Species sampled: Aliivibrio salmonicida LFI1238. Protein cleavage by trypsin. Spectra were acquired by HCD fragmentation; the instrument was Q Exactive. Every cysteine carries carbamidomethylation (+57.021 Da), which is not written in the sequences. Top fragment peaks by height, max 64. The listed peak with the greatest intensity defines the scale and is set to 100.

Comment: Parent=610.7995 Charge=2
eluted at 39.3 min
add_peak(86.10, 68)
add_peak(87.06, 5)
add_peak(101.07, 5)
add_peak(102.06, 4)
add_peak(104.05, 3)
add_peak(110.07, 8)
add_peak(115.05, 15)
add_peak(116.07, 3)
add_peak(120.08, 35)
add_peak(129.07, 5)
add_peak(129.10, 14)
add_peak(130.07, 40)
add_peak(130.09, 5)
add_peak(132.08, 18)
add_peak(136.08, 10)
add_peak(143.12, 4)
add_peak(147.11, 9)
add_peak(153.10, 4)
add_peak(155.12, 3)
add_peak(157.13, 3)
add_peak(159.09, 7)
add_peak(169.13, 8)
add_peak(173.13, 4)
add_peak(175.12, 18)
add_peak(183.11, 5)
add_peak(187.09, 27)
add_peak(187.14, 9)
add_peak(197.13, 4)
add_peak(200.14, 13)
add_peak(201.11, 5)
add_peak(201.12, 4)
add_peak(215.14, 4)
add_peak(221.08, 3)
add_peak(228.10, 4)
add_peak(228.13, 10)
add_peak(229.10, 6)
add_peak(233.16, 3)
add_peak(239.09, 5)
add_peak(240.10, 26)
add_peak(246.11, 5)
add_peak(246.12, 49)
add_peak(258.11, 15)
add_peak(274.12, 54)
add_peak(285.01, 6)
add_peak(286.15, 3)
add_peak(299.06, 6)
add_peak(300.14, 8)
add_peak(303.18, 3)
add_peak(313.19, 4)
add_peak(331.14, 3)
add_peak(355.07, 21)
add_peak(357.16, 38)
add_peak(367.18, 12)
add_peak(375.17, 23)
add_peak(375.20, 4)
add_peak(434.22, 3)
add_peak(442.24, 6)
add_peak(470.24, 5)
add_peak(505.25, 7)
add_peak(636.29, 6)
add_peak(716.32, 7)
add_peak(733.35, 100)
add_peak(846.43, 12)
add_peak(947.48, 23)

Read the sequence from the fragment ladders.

The 2+ precursor at m/z 610.7995 corresponds to a neutral mass of 1219.584 Da.

y series, read from the C-terminus, starting from water plus a proton (19.018):
y1 175.12: +156.10 = R
y2 303.18: +128.06 = Q
y3 434.22: +131.04 = M
y4 505.25: +71.03 = A
y5 636.29: +131.04 = M
y6 733.35: +97.06 = P
y7 846.43: +113.08 = L/I
y8 947.48: +101.05 = T
Last y ion to whole peptide (MH+): 273.11 = possibly C(+57.02) + L/I, or S + W

b-ion ladder, read starting at the N-terminus, from a single proton (1.007):
b2 274.12: +273.11 = possibly C(+57.02) + L/I, or S + W
b3 375.17: +101.05 = T

The steps fix [gap 273.11]TLPMAMQR, where a mass stands for residues that they leave open. Any L could be I.

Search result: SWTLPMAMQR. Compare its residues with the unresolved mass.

- SW: calculated 273.111, observed 273.11
Whole peptide: calculated 1219.584 Da, measured 1219.584.

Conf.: 0.99
Fragment annotation:
  175.12 y1
  303.18 y2
  434.22 y3
  505.25 y4
  636.29 y5
  733.35 y6
  367.18 y6^2+
  846.43 y7
  947.48 y8
  274.12 b2
  375.17 b3
  286.15 y2-NH3
  716.32 y6-NH3
  357.16 b3-H2O
  470.24 b4-H2O
  246.12 a2
  187.14 TL-CO internal
  197.13 TL-H2O internal
  201.11 PM-CO internal
  215.14 TL internal
  229.10 PM internal
  300.14 PMA internal
  86.10 imm L/I
  101.07 imm Q
  104.05 imm M
  159.09 imm W